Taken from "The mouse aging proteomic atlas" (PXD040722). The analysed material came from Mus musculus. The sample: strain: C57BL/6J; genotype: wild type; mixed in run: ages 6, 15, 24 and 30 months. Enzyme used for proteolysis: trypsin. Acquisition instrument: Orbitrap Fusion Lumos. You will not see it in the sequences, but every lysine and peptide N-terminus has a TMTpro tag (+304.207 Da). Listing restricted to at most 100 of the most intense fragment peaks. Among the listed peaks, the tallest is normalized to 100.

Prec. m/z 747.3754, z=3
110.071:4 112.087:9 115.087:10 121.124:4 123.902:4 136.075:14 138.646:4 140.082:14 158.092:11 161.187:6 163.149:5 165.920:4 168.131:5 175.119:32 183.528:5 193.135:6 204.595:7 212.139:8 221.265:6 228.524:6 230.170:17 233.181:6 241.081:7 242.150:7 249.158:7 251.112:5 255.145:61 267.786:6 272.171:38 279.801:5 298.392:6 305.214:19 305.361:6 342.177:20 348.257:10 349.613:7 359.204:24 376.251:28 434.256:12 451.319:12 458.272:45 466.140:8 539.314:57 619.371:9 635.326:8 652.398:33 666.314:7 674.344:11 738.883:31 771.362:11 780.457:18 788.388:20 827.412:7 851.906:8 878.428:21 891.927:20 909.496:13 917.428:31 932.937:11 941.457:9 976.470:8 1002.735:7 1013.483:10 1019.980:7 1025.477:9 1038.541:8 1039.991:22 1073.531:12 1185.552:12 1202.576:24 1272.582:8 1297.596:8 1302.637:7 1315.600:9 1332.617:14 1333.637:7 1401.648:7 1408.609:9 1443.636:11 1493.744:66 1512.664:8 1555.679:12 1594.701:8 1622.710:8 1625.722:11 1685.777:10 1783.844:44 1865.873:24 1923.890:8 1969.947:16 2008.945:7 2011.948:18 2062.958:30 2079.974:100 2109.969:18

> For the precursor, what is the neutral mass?
The value is 2239.104 Da, the product of (m/z − 1.00728) and 3.

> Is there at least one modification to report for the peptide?
Nope.

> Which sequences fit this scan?
AYLQEEERENSEVSPR
Match confidence: 99%

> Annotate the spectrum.
112.087 imm. R-NH3, 136.075 imm. Y, 158.092 y1-NH3, 175.119 y1, 242.150 LQ internal, 255.145 y2-NH3, 272.171 y2, 305.214 intact tag, 342.177 y3-NH3, 348.257 a1, 359.204 y3, 376.251 b1, 458.272 y4, 539.314 b2, 652.398 b3, 666.314 y11++, 674.344 y6, 771.362 y7-NH3, 780.457 b4, 788.388 y7, 827.412 b11++, 891.927 b12++, 909.496 b5, 917.428 y8, 932.937 y15++, 941.457 b13++, 976.470 b14-NH3++, 1038.541 b6, 1073.531 y9, 1185.552 y10-NH3, 1202.576 y10, 1443.636 y12-NH3

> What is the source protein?
Inositol 1,4,5-trisphosphate-gated calcium channel ITPR3 (Itpr3, P70227), residues 2031 to 2046.

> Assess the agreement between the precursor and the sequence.
m/z calculated: 747.3753. Resulting error: +0.1 ppm.

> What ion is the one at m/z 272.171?
The ion y2 gives the peak at m/z 272.171; it corresponds to the last 2 residues (PR), charge 1+.

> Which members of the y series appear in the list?
y1, y2, y3, y4, y6, y7, y8, y9, y10, y11 and y15.